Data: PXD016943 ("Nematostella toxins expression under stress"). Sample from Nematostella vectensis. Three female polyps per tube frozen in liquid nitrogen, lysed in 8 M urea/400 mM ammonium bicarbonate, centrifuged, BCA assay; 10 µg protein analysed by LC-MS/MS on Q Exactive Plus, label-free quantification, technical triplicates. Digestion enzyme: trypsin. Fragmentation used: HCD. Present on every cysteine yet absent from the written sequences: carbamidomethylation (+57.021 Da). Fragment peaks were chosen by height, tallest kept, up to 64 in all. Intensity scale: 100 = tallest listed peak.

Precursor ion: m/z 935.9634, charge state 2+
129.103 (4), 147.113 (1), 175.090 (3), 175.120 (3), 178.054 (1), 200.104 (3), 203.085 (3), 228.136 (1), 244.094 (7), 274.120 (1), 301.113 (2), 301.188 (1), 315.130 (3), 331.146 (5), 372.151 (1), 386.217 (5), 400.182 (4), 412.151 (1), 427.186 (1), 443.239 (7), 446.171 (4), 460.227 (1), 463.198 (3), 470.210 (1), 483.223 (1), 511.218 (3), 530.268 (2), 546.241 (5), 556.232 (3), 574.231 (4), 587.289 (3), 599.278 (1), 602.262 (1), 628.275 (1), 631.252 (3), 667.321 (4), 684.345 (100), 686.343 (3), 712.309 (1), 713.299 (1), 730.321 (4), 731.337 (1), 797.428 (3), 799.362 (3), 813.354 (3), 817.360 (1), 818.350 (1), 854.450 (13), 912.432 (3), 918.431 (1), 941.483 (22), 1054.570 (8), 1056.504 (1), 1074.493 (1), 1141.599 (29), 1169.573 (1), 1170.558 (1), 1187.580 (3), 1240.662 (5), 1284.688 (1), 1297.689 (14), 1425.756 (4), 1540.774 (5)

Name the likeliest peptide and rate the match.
{"MAQDQGVSLSGIPGSGPGGR": 0.99}

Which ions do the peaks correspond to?
175.120 [y1+], 386.217 [y4+], 443.239 [y5+], 530.268 [y6+], 587.289 [y7+], 684.345 [y8+], 797.428 [y9+], 854.450 [y10+], 941.483 [y11+], 1054.570 [y12+], 1141.599 [y13+], 1240.662 [y14+], 1297.689 [y15+], 1425.756 [y16+], 1540.774 [y17+], 203.085 [b2+], 331.146 [b3+], 446.171 [b4+], 574.231 [b5+], 631.252 [b6+], 730.321 [b7+], 817.360 [b8+], 1074.493 [b11+], 1187.580 [b12+], 667.321 [y8-NH3+], 712.309 [b7-H2O+], 713.299 [b7-NH3+], 912.432 [b9-H2O+], 1169.573 [b12-H2O+], 1170.558 [b12-NH3+], 175.090 [a2+], 200.104 [AQ internal], 244.094 [QD internal], 301.113 [DQG internal], 315.130 [AQD internal], 372.151 [QDQ internal], 400.182 [DQGV internal]